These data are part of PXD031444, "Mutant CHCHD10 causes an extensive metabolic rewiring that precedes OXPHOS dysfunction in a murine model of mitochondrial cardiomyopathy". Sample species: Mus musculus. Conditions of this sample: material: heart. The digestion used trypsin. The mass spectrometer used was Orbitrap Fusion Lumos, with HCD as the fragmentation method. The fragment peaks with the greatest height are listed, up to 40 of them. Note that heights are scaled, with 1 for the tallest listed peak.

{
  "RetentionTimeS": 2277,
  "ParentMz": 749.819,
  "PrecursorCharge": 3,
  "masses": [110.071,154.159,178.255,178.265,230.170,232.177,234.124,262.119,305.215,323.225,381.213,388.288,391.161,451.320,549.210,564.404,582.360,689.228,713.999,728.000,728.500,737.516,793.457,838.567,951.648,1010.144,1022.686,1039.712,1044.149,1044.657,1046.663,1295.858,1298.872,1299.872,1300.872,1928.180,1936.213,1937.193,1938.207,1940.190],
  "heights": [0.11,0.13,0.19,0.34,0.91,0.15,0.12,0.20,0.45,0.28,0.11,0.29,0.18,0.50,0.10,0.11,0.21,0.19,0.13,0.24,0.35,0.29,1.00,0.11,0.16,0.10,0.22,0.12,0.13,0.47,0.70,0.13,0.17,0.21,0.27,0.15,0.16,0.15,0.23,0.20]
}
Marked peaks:
y4+ 793.457
y1+ 451.320
whole tag 305.215
b5++ isotope 728.500
b1+ 737.516
b5++ 728.000
b4+ 1022.686
y2+ 582.360
b3+ 951.648
b2+ 838.567
Best candidate: [TMTpro]-K[TMTpro]TLAK[TMTpro]PNMK[TMTpro]
Probability correct: 0.99
Modified residues: a TMTpro tag on the N-terminus, a TMTpro tag on K1, a TMTpro tag on K5 and a TMTpro tag on K9 | Calculated mass: 2246.4291 Da | Backbone bonds with an ion: 7 of 8 | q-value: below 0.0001 | Neutral mass: 2246.435 Da | Order taken from the database: P6-N7